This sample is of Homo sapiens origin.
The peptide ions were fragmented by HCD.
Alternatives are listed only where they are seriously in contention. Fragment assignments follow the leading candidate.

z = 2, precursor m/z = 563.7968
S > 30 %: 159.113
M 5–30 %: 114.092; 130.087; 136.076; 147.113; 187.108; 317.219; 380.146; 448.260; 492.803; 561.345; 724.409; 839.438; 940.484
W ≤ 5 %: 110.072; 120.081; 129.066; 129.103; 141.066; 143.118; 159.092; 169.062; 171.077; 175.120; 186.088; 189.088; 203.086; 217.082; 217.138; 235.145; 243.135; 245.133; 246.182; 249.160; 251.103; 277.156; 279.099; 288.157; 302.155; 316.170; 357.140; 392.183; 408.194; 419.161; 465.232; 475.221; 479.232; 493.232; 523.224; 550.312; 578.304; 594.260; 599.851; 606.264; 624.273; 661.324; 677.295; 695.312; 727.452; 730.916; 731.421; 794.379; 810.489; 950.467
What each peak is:
| m/z | ion |
|---|---|
| 147.11 | y1 |
| 246.18 | y2 |
| 317.22 | y3 |
| 448.26 | y4 |
| 561.35 | y5 |
| 724.41 | y6 |
| 839.44 | y7 |
| 940.48 | y8 |
| 187.11 | b2 |
| 288.16 | b3 |
| 129.10 | y1-H2O |
| 130.09 | y1-NH3 |
| 661.32 | b6-H2O |
| 159.11 | a2 |
| 189.09 | internal TD-CO |
| 203.09 | internal MA |
| 217.08 | internal TD |
| 217.14 | internal LM-CO |
| 245.13 | internal LM |
| 249.16 | internal YL-CO |
| 251.10 | internal DY-CO |
| 277.16 | internal YL |
| 279.10 | internal DY |
| 302.16 | internal MAV |
| 316.17 | internal LMA |
| 380.15 | internal TDY |
| 392.18 | internal DYL |
| 408.19 | internal YLM |
| 479.23 | internal YLMA |
| 493.23 | internal TDYL |
| 523.22 | internal DYLM |
| 136.08 | imm Y |
Candidate: SVTDYLMAVK
Confidence in the match: 0.99
Modified residues: none
Formula: C50H83N11O16S
Calculated mass: 1125.5740 Da
Order not shown by the fragments: S1-V2